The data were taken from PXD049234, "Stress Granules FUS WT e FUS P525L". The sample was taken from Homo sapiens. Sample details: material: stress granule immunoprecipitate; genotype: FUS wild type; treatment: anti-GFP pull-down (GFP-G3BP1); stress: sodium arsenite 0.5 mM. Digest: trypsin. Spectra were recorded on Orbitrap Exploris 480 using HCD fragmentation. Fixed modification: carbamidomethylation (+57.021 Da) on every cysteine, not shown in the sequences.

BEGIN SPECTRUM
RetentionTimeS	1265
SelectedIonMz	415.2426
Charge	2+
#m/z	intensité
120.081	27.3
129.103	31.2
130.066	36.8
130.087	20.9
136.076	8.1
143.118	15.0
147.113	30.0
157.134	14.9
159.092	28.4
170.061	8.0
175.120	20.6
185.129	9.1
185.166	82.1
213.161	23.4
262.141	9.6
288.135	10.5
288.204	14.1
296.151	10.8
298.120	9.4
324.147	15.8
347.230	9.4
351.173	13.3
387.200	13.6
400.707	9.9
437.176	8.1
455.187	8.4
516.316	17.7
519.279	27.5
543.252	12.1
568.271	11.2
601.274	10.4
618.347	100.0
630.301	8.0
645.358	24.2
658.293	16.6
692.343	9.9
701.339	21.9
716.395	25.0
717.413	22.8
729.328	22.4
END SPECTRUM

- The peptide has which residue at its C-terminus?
  Arginine, symbol R.

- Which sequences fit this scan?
  - LAEVELR, probability 98%

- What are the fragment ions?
  175.120 y1 | 288.204 y2 | 516.316 y4 | 645.358 y5 | 716.395 y6 | 185.129 b2 | 157.134 a2